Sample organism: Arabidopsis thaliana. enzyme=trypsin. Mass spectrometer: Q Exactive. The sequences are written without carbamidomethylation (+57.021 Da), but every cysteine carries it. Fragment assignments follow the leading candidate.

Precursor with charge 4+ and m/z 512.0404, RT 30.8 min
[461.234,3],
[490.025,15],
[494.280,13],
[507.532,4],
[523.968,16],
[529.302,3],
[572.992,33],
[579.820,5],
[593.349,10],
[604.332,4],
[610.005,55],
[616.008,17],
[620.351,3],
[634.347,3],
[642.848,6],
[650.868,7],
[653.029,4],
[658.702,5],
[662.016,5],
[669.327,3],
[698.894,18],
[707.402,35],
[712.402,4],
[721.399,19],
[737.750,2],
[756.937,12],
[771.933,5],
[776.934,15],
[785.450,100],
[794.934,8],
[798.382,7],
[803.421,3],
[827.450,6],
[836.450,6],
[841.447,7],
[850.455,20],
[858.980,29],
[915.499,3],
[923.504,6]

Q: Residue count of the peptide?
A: Residues: 17.

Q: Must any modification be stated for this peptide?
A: The answer is no.

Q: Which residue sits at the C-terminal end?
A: The residue is lysine (K).

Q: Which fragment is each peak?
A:
y4: 461.23
y16^4+: 494.28
precursor-H2O^4+: 507.53
y13^3+: 523.97
y14^3+: 572.99
y9^2+: 593.35
y15^3+: 616.01
y10^2+: 650.87
y16^3+: 658.70
y11-NH3^2+: 698.89
y11^2+: 707.40
y12^2+: 756.94
y13-NH3^2+: 776.93
y13^2+: 785.45
y6: 803.42
y14^2+: 858.98
y15^2+: 923.50

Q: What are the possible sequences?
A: AKEFGVIDRILWRGQEK
Posterior probability: 0.99